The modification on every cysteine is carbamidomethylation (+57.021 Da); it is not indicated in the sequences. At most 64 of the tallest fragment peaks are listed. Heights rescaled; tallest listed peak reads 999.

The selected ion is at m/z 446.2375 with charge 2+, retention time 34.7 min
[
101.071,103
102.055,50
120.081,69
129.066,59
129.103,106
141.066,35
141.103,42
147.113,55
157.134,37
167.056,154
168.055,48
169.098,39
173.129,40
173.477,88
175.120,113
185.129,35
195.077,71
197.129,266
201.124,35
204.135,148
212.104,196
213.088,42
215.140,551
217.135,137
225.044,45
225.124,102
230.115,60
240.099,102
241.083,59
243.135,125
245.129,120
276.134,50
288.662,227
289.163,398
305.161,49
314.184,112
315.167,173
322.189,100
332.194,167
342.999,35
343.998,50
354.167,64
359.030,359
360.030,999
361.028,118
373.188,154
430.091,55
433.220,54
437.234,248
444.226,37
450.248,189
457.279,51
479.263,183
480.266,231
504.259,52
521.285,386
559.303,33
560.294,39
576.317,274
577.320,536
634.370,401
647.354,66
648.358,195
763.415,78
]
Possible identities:
1. QELAQFR, 0.99
Modified residues: none; Elemental formula: C39H62N12O12; Theoretical neutral mass: 890.4610 Da; Cleavages seen: 6 of 6; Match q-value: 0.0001; From protein: Phosphoenolpyruvate synthase (DVU_1833, Q72B07); Stretches of unproven order: none
Assigned peaks:
mz,ion
634.370,y5
521.285,y4
437.234,prec-H2O²⁺
450.248,y3
175.120,y1
101.071,a1
240.099,b2-H2O
322.189,y2
763.415,y6
120.081,imm F
354.167,b3-NH3
230.115,a2
241.083,b2-NH3
433.220,y3-NH3
504.259,y4-NH3
102.055,imm E
305.161,y2-NH3

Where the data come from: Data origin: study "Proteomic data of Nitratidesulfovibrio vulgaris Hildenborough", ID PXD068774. Species sampled: Nitratidesulfovibrio vulgaris str. Hildenborough. Proteins were proteolysed with trypsin. Data were collected with HCD fragmentation on Orbitrap Fusion.